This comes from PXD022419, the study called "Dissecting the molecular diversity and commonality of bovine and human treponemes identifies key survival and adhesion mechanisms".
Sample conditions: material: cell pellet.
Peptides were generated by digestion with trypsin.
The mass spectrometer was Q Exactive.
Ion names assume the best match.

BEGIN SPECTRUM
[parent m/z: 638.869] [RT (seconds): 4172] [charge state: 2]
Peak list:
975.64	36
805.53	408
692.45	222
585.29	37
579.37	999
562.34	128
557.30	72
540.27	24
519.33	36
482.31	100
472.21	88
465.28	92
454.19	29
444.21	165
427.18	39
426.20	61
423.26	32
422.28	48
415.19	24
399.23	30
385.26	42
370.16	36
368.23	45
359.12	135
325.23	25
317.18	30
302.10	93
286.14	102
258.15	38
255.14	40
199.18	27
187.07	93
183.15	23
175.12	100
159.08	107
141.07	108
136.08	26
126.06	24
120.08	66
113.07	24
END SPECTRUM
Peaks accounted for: 175.12 y1 +R; 692.45 y5; 805.53 y6 +L; 472.21 b4; 585.29 b5 +L; 454.19 b4-H2O; 444.21 a4; 557.30 a5; 136.08 Imm-Y
Rank 1: ENVELKLYIR
ID confidence: high, 85%
Competing matches: ENVELLKYIR - very low, 5%
These differ by one swap of neighbours.
PTMs: none; Chemical formula: C58H97N15O17; Share of listed intensity explained: 30%; Backbone bonds with an ion: 3 of 9; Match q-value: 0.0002; Protein: EAL domain, c-di-GMP-specific phosphodiesterase class I (Or its enzymatically inactive variant) (SAMN04487977_10496, A0A1H9FMR8); Order not fixed by the main ion series: E1-E4, K6-I9